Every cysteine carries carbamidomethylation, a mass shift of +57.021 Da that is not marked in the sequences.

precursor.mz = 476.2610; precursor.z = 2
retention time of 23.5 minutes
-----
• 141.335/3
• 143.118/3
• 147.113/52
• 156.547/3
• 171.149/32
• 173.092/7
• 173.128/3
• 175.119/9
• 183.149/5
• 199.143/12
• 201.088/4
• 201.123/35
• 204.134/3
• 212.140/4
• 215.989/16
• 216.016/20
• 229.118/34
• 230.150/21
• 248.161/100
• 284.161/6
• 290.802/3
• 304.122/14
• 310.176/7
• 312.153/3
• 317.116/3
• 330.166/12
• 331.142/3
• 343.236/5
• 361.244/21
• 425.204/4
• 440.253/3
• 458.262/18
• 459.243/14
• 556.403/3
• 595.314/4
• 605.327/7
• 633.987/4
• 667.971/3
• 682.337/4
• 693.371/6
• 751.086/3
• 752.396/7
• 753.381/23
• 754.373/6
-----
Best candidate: VVASGLDYK (confidence 99%)
Mods: none; Theoretical neutral mass: 950.5073 Da; Share of listed intensity explained: 25%; Cleavages seen: 6 of 8; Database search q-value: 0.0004; From protein: NBAS subunit of NRZ tethering complex (NBAS, A0A3Q1MF39); Residues: 1571-1579; Species: Bos taurus; Stretches of unproven order: G5-L6
Peak assignments: 147.113: y1, 171.149: a2, 753.381: y7, 199.143: b2, 310.176: y2, 682.337: y6, 425.204: y3, 595.314: y5

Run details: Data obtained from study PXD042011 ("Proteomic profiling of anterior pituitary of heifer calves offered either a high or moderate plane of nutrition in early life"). The biological source of the sample is Bos taurus. Sample conditions: material: anterior pituitary; time: 21 weeks of age. The digestion used trypsin. Instrument = Q Exactive HF; fragmentation = HCD.